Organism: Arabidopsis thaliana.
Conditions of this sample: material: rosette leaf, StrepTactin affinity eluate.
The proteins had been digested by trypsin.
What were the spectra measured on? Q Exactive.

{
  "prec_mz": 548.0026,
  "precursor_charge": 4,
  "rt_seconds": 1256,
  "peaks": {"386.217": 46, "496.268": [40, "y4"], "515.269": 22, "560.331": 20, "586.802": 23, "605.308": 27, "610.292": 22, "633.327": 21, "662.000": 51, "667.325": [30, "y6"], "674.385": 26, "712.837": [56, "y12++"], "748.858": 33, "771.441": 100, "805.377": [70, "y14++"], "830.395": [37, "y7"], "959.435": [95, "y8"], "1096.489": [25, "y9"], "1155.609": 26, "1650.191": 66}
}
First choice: VFDAM(ox)NASQIHEYGNPHSR, fairly confident
Mods: oxidation on M5; Mass error: +2.6 ppm; Matched intensity: 42%; Bond coverage: 7 of 18; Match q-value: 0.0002; Measured neutral mass: 2187.981 Da; Residues the ladder does not order: V1-M5, N6-A7, S8-I10, G14-N15, P16-R19